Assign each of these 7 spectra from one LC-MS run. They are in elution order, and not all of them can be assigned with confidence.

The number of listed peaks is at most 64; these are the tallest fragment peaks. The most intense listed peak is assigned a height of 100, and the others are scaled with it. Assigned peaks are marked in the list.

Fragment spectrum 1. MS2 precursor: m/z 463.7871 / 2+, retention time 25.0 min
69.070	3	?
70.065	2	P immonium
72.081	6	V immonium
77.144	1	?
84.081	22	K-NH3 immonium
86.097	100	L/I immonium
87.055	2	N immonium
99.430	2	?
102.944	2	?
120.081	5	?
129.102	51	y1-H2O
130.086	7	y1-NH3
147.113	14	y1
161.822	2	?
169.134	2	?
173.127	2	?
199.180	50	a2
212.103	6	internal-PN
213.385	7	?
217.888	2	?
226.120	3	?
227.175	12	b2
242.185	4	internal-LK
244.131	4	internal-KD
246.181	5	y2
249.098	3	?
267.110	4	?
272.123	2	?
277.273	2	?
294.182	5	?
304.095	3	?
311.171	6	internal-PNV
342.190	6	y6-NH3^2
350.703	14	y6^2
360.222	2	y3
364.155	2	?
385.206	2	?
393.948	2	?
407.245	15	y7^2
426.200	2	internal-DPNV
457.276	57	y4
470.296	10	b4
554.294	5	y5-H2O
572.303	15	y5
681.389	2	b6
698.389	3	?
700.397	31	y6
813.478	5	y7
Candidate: ILKDPNVK (confidence 0.99)

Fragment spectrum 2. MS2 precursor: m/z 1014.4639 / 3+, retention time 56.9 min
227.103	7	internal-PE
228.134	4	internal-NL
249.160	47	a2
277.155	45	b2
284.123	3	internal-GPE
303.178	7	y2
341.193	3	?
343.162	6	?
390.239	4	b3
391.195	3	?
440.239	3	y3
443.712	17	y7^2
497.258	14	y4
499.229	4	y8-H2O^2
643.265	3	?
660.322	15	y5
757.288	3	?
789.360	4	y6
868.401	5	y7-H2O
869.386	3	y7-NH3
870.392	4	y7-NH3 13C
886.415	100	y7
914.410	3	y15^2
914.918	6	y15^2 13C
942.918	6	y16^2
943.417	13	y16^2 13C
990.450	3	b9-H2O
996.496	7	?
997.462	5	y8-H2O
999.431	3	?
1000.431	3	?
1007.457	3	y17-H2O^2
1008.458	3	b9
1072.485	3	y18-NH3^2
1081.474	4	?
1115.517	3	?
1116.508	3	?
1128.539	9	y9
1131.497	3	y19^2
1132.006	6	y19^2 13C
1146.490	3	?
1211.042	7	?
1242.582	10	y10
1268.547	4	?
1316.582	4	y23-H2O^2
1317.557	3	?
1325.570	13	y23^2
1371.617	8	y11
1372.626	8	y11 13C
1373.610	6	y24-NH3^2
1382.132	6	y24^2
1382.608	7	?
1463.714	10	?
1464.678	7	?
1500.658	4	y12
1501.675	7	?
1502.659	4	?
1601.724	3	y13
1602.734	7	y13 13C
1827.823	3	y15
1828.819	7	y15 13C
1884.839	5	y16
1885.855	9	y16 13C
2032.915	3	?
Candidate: LYLN(deam)DGTTEFGPETEENLEPEYGHQR at M+2 (confidence 0.60) / LYLNDGTTEFGPETEENLEPEYGHQR at M+3 (confidence 0.30)

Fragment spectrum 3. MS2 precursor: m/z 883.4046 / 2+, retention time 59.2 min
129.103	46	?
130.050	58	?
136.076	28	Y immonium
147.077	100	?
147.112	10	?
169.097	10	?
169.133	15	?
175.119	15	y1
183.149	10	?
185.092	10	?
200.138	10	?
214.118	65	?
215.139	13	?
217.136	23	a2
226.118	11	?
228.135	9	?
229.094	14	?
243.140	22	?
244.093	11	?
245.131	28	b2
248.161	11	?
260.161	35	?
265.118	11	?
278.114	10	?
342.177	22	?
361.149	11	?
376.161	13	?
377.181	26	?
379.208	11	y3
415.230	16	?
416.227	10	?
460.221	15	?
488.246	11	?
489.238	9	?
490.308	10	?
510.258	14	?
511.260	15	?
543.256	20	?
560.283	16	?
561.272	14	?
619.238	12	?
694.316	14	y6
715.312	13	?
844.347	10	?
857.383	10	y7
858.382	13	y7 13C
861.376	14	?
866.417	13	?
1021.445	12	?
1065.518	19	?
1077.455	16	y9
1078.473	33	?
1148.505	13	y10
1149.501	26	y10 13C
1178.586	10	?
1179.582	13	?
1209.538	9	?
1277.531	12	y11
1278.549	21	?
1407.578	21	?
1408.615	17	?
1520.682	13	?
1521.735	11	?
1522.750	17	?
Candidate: IMLEEAGYYGEEGFR at M+2 (confidence 0.90)

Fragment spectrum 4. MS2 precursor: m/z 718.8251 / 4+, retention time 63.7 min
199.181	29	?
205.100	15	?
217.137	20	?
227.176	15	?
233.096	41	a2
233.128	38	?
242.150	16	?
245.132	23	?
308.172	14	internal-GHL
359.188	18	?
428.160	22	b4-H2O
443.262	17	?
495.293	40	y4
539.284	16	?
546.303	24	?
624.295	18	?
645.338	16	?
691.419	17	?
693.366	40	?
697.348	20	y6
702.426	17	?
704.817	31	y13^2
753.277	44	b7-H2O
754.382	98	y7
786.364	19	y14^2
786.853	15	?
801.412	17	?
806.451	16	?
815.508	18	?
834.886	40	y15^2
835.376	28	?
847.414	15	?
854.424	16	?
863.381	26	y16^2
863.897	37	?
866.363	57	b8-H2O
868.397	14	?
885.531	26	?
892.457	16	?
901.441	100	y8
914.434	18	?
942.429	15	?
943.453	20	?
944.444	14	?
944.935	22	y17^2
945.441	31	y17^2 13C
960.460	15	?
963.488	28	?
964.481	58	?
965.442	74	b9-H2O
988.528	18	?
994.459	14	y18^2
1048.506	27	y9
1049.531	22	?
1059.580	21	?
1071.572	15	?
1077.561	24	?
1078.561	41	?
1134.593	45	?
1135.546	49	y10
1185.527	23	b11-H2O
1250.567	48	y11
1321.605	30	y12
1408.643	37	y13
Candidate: EMANMGHLVYGPYSADSFFGSDGYKK at M+1 (confidence 0.99)

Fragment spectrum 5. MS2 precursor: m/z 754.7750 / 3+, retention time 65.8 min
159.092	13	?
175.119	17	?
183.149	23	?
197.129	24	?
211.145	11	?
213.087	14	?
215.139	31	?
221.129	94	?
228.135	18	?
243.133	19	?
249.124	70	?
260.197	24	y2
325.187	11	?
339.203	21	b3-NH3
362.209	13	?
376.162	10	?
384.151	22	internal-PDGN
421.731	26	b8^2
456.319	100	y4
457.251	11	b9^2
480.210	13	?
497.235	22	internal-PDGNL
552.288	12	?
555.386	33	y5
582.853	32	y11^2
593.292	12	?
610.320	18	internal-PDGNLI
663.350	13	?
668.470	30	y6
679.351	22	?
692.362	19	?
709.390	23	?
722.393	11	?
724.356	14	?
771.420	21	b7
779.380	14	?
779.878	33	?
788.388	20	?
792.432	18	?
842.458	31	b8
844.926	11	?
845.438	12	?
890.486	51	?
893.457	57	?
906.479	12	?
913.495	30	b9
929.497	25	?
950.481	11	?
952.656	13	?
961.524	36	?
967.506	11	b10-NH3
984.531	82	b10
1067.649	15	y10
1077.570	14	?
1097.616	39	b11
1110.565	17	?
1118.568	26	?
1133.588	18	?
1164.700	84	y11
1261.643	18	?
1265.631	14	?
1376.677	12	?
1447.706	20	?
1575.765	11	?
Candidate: KNINIGMAAALPDGNLIVPVIK at M+1 (confidence 0.90)

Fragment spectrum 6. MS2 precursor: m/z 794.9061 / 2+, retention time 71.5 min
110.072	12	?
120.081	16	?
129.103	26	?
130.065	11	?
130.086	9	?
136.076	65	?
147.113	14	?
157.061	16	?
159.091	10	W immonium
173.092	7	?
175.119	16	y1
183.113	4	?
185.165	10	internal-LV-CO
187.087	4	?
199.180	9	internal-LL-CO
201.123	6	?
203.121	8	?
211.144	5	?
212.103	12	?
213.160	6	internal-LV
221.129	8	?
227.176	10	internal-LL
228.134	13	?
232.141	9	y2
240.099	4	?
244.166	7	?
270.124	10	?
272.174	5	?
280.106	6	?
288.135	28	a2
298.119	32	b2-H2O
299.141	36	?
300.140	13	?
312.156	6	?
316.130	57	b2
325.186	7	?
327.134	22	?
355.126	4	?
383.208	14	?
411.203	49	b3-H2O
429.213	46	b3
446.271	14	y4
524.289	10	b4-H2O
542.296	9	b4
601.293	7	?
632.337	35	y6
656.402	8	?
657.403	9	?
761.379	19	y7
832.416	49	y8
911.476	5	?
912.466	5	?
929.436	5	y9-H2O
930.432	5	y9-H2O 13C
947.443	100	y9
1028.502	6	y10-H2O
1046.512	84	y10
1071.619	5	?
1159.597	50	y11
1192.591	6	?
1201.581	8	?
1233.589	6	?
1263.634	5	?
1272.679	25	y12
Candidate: EWLLVDAEGETLGR at M+1 (confidence 0.99)

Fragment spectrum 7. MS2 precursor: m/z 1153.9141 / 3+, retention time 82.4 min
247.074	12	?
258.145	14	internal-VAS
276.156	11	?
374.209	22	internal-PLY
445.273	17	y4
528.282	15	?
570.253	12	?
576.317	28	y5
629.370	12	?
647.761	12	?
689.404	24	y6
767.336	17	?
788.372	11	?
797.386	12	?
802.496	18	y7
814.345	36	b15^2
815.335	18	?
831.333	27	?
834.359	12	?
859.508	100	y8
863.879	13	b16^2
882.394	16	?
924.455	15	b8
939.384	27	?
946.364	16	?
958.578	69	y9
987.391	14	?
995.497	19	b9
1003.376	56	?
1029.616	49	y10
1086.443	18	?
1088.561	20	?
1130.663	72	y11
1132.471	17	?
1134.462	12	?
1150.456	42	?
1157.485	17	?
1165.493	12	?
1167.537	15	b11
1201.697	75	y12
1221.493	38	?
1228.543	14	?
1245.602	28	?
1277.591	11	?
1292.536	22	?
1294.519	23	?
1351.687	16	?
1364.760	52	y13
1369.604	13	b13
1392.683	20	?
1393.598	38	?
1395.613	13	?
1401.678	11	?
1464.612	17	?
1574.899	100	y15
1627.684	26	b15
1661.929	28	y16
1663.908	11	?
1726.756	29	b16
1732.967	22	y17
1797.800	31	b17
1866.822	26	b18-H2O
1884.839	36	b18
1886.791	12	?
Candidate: IGYPNEHLAGDSDEEVASPLYATAVGLLMNAIK at M+1 (confidence 0.99)

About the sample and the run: Derived from Maribacter sp. MAR_2009_72. Sample details: strain: MAR_2009_72 (DSM 29384); material: cells; medium: HaHa_100V with 0.3 g/L casamino acids; treatment: galactose; dose: 2 g/L; time: harvest at OD600 0.25. Proteins were proteolysed with trypsin. Spectra from Q Exactive HF, fragmentation method HCD.